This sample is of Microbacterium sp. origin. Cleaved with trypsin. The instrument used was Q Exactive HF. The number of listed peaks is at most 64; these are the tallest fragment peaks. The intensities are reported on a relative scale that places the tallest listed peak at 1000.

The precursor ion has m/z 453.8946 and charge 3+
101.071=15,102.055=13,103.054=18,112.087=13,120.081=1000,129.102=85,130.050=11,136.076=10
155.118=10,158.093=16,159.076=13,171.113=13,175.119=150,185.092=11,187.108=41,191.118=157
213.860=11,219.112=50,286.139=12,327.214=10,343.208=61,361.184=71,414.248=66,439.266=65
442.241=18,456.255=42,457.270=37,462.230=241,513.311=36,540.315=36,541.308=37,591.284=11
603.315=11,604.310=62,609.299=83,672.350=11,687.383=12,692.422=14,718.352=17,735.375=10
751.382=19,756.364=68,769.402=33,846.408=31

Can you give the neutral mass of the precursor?
1358.662 Da. Working: subtract the proton mass 1.00728 from the m/z, then multiply by 3.

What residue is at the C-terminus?
Residue: arginine (R).

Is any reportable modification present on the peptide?
Yes, record oxidation on M6.

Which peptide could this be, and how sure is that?
KAGVTM[Oxidation]FFTGER [confident]

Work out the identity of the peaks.
imm E at 102.055, imm R-NH3 at 112.087, b3-H2O(2+) at 120.081, y1-NH3 at 158.093, int TG at 159.076, y1 at 175.119, y3 at 361.184, b5-H2O at 439.266, b5 at 457.270, y4 at 462.230, b6-CH4SO at 540.315, y5-H2O at 591.284, b6 at 604.310, y5 at 609.299, b7-CH4SO at 687.383, b7 at 751.382, y6 at 756.364
Likely also present: RGLEFDQVAPAR, 3+, precursor 453.58. Ions: b3 at 327.214, y3 at 343.208, y4 at 414.248, b4 at 456.255, y5 at 513.311, b6 at 718.352, b7 at 846.408